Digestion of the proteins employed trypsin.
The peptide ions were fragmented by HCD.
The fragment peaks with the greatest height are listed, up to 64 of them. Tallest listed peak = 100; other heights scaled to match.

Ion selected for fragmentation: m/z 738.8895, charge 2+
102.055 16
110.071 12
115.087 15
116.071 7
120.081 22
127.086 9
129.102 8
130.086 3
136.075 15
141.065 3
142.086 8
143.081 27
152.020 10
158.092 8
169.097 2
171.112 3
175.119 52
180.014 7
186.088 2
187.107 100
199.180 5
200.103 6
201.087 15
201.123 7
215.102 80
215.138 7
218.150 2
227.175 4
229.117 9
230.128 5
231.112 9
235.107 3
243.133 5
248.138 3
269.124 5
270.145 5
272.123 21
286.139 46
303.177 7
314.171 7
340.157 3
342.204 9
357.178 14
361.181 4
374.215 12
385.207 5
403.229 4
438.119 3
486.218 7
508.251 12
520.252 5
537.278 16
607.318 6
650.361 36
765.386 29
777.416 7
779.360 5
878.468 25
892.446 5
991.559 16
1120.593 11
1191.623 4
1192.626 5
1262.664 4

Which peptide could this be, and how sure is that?
DVAAELLDIYAQR (0.99)

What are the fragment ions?
- 102.055: immonium E
- 115.087: int(AA-CO)
- 136.075: immonium Y
- 143.081: int(AA)
- 158.092: y1-NH3
- 171.112: int(VA)
- 175.119: y1
- 187.107: a2
- 199.180: int(LL-CO)
- 200.103: int(AQ)
- 201.087: int(AE)
- 201.123: int(LD-CO)
- 215.102: b2
- 215.138: int(EL-CO)
- 227.175: int(LL)
- 229.117: int(LD)
- 235.107: int(YA)
- 243.133: int(EL)
- 272.123: int(AAE)
- 286.139: b3
- 303.177: y2
- 314.171: int(AEL)
- 342.204: int(LLD)
- 357.178: b4
- 374.215: y3
- 385.207: int(AAEL)
- 486.218: b5
- 520.252: y4-NH3
- 537.278: y4
- 650.361: y5
- 765.386: y6
- 878.468: y7
- 991.559: y8
- 1120.593: y9
- 1191.623: y10
- 1192.626: y10 isotope
- 1262.664: y11

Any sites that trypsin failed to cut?
None present.